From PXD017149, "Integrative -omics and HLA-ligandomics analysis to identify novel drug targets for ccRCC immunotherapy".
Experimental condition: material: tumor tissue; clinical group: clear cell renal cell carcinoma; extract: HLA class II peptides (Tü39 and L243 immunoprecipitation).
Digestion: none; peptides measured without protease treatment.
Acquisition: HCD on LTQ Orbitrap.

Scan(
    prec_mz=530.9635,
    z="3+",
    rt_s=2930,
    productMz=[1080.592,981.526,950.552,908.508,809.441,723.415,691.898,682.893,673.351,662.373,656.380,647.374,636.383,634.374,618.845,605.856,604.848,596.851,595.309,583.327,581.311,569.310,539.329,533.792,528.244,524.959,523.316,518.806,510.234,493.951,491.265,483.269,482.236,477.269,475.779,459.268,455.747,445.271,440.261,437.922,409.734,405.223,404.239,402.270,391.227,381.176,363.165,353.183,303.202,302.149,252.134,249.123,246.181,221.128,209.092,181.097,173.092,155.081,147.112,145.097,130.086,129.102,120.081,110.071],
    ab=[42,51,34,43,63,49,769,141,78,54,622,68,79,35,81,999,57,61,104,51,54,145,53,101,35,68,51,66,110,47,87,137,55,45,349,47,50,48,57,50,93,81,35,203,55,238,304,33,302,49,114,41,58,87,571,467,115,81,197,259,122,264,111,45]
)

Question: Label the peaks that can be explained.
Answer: y1 +K 147.11 | y2 +V 246.18 | y3 +G 303.20 | y4 +V 402.27 | y5 +H 539.33 | y6 +P 636.38 | y7 +S 723.42 | y8++ +R 440.26 | y9 +A 950.55 | y9++ 475.78 | y11++ +FL 605.86 | y12++ +T 656.38 | y12+++ 437.92 | y13++ +A 691.90 | y14+++ +P 493.95 | b2 +[-17.0265]-QP 209.09 | b4 +AT 381.18 | b5 +F 528.24 | b11++ 595.31 | b13++ +VG 673.35 | y1-H2O 129.10 | y1-NH3 130.09 | y10-H2O++ 523.32 | y11-H2O++ 596.85 | y12-H2O++ 647.37 | y13-H2O++ 682.89 | b4-H2O 363.17 | b5-H2O 510.23 | a2 181.10 | a3 252.13 | a4 353.18 | p-H2O+++ 524.96 | int. AT-CO 145.10 | int. AT-H2O 155.08 | int. AT 173.09 | int. TF-CO 221.13 | int. TF 249.12 | imm H 110.07 | imm F 120.08

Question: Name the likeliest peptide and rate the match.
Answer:
- [-17.0265]-QPATFLARSPHVGVK | 99%